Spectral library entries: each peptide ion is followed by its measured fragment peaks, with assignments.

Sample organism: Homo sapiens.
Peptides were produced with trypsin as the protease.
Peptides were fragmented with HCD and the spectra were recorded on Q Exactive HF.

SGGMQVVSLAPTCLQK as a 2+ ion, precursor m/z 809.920
120.081 261
129.102 327 y1-H2O
130.065 123
130.086 172 y1-NH3
136.076 396
143.118 202
147.113 215 y1
159.092 257
171.113 464
173.128 106
175.119 195
178.053 363
185.165 224
186.123 144
187.144 113
201.123 108
202.082 274 b3
202.357 137
205.793 135
210.025 566
213.160 183
225.098 130
227.103 98
228.134 97
239.176 104
244.165 102
257.124 205
260.106 106
284.197 549
300.155 96
328.186 236
333.122 118 b4
361.219 119
369.260 756
399.224 125
412.183 149
441.198 338
461.180 177 b5
498.293 96
512.311 98
515.227 160
532.258 89 a6
542.239 100 b6-H2O
560.249 225 b6
580.274 161
581.293 94
595.354 233
689.364 678 y6
696.294 119
711.448 157
737.466 830
760.403 311 y7
777.393 96
814.405 710
873.483 112 y8
878.402 999
943.445 103
960.518 585 y9
1007.445 181
1059.586 576 y10
1120.533 122
1158.652 172 y11
1171.558 194
1235.558 229
Probability correct: 0.99

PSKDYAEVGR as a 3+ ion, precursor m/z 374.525
120.081 239
129.102 838
130.086 166
136.076 389 imm(Y)
147.113 236
157.097 83 b3^2
158.092 160 y1-NH3
173.092 80
175.119 539 y1
183.113 105
185.092 79 b2
195.077 122
199.181 103
201.123 87
207.116 188
215.114 150 y2-NH3
216.134 114
221.104 94
223.155 286
226.119 95
230.114 78
232.141 340 y2
249.099 181
251.150 349
260.197 114
276.167 301
282.145 154
285.009 117
286.010 347
287.007 396
288.007 457
289.005 79
297.518 174
304.023 73
317.663 435
331.209 548 y3
334.200 82
334.529 148
346.224 73
356.070 999
356.205 109
357.067 461
358.068 893
359.064 215
362.182 71
364.234 68
367.173 105
413.226 455
428.214 97 b4
442.240 178 y4-H2O
445.774 159
460.252 500 y4
480.257 100
521.308 95
526.310 202
531.289 228 y5
537.267 84
639.394 313
640.397 387
649.401 86
694.356 119 y6
752.475 154
753.481 271
809.378 218 y7
Probability correct: 0.99